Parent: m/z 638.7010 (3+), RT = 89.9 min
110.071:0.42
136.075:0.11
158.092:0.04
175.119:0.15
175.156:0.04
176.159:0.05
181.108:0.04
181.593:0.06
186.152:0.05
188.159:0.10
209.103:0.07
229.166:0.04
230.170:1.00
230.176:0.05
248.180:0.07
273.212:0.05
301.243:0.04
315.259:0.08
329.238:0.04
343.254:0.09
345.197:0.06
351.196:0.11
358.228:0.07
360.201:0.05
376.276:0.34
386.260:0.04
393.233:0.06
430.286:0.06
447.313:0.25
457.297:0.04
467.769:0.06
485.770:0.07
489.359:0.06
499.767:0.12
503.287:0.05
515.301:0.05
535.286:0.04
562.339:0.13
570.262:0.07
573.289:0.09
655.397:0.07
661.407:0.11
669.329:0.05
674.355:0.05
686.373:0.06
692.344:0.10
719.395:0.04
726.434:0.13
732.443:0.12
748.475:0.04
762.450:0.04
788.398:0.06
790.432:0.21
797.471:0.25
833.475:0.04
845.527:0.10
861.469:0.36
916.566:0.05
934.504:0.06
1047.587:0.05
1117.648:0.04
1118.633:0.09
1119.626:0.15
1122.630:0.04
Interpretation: [TMT6plex]-QM[Oxidation]LTAAHALAVDAK[TMT6plex], confident, 99%
Modifications: a TMT 6/10/11-plex tag on the N-terminus, oxidation on M2 and a TMT 6/10/11-plex tag on K14
Molecular formula: C78[13C]8H146N20[15N]2O24S
Calculated mass: 1913.0810 Da
Precursor mass error: +0.1 ppm
Matched intensity: 58%
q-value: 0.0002
Precursor neutral mass: 1913.081 Da
Stretches of unproven order: M2-T4
Assigned peaks: 110.071: immonium H, 230.170: cleaved tag, 358.228: b1, 376.276: y1, 430.286: y2-NH3, 447.313: y2, 499.767: b7²⁺, 535.286: b8²⁺, 562.339: y3, 655.397: b4-CH4SO, 661.407: y4, 719.395: b4, 726.434: b5-CH4SO, 732.443: y5, 790.432: b5, 797.471: b6-CH4SO, 833.475: a6, 845.527: y6, 861.469: b6, 916.566: y7

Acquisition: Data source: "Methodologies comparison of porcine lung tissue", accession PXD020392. The sample analysed here came from Sus scrofa domesticus. The sample: material: lung tissue; tmt mix: control and hydrogen sulfide inhalation lung samples; fraction: fraction 4. Proteins were proteolysed with trypsin. Precursors were fragmented using HCD; instrument: Orbitrap Fusion Lumos.